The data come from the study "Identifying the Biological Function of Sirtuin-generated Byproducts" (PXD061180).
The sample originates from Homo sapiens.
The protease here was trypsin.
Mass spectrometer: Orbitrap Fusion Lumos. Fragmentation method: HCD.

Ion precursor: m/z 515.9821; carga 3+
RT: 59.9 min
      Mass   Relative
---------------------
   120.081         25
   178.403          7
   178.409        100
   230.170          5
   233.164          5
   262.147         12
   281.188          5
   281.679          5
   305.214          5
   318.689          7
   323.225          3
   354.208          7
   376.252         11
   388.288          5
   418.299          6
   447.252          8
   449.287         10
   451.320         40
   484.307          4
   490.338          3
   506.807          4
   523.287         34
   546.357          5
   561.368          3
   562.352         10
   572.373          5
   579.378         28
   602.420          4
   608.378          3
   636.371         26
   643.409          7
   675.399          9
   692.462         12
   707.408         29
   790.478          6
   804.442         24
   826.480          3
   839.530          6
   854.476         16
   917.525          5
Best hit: (tmtpro)-AM(ox)LAFLQK(tmtpro) - 0.99
Monoisotopic mass: 1544.9246 Da; Precursor mass error: -0.1 ppm; Intensity explained: 54%; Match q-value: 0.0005; Order taken from the database: none
Peaks accounted for:
y1 451.320
b2 523.287
b4 707.408
y2 579.378
b3 636.371
immonium F 120.081
b5 854.476
y3 692.462
b1 376.252
y2-NH3 562.352
b4-CH4SO 643.409
b5-CH4SO 790.478
y4 839.530
b3-CH4SO 572.373
cleaved tag 305.214
y2-NH3²⁺ 281.679
a3 608.378
y2-H2O 561.368
a5 826.480